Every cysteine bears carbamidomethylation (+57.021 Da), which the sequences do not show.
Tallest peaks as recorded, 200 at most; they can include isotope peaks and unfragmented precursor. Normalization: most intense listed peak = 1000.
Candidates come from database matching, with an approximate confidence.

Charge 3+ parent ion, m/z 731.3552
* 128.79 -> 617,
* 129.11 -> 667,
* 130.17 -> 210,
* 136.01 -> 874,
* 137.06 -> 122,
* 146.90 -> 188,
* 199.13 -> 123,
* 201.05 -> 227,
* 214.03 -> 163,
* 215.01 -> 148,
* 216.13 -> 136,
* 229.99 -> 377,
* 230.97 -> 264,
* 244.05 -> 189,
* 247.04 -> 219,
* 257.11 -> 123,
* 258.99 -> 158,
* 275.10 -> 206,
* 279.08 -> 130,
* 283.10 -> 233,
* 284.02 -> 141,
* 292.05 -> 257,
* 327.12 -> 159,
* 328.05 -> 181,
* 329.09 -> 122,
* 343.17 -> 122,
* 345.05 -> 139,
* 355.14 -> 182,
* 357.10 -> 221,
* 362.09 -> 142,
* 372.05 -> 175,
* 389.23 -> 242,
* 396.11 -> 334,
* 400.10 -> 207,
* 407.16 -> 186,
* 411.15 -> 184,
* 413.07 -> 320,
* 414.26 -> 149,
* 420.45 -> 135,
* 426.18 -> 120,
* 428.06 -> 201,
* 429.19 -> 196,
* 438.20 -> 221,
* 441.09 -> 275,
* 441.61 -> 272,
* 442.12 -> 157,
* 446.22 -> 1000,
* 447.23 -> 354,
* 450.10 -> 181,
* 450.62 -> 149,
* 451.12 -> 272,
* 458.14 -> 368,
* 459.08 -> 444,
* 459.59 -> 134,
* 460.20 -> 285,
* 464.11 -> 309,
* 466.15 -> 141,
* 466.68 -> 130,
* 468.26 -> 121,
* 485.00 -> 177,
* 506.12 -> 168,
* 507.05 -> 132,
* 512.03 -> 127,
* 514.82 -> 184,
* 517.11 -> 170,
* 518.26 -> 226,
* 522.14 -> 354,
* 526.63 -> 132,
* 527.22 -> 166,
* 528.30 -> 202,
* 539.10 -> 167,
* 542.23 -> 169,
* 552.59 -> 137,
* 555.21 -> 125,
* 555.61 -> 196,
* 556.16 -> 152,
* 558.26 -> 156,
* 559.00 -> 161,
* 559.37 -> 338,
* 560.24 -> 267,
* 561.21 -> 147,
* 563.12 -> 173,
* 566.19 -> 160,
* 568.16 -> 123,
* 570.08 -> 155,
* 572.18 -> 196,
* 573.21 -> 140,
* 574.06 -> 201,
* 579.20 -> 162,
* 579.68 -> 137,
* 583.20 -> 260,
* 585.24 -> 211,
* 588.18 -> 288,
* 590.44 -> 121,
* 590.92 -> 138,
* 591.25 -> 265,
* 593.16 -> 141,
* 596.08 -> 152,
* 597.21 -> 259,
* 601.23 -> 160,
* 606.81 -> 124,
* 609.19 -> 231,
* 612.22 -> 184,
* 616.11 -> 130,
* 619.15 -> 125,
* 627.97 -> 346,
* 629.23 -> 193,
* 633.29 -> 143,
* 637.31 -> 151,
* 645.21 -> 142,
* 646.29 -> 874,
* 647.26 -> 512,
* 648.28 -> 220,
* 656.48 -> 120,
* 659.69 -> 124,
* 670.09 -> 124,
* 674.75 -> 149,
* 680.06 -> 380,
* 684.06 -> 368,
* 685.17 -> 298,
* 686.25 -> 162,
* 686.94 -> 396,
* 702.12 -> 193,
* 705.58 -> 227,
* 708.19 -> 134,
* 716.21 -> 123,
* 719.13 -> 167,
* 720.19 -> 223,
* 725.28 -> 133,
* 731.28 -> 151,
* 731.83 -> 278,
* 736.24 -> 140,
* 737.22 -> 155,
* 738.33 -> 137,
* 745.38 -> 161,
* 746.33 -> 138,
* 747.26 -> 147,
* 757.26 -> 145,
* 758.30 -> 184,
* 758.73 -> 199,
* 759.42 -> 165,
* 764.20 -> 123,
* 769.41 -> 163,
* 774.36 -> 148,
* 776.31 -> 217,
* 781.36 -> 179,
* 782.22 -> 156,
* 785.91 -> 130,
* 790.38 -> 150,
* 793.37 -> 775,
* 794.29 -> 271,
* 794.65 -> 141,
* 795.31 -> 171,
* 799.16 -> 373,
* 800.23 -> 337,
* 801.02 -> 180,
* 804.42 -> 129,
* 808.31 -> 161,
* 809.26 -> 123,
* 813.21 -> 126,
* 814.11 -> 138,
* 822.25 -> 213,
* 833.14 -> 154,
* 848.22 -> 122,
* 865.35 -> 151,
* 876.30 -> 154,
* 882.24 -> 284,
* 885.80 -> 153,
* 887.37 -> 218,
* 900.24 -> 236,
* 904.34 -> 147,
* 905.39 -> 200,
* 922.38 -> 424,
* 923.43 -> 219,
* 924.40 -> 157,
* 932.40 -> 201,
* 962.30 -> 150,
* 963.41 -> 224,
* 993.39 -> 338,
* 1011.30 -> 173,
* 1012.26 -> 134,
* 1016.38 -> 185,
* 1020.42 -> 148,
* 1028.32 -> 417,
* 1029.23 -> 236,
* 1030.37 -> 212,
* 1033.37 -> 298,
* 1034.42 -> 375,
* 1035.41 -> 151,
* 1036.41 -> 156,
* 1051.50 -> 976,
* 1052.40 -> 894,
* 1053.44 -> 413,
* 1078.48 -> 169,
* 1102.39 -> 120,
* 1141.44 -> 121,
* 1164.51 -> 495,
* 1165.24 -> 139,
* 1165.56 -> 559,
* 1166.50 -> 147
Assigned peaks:
m/z 275.10: y2 +KK
m/z 389.23: y3 +N
m/z 446.22: y4 +G
m/z 559.37: y5 +I
m/z 646.29: y6 +S
m/z 793.37: y7 +F
m/z 922.38: y8 +E
m/z 1051.50: y9 +E
m/z 1164.51: y10 +I
m/z 292.05: b2 +YK
m/z 407.16: b3 +D
m/z 522.14: b4 +D
m/z 799.16: b6 +YN
m/z 900.24: b7 +T
m/z 1028.32: b8 +Q
m/z 1141.44: b9 +I
m/z 882.24: b7-H2O
m/z 136.01: imm(Y)
m/z 447.23: y4 13C
m/z 794.29: y7 13C
m/z 923.43: y8 13C
m/z 1029.23: b8 13C
Interpretation: YKDDYNTQIEEFSIGNKK, near certain
PTMs: none | Molecular formula: C97H146N24O34 | Calculated monoisotopic mass: 2191.0433 Da | Backbone bonds with an ion: 14 of 17 | Protein's organism: Trichodesmium erythraeum | Residues the ladder does not order: Y1-K2, Y5-N6

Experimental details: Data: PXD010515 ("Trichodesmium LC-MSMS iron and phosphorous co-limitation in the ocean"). The sample under study is from Trichodesmium erythraeum IMS101. Recorded for this sample: strain: IMS101. Protease for the digest: trypsin. Measured on Orbitrap Fusion. Fragment tolerance: 0.5 m/z.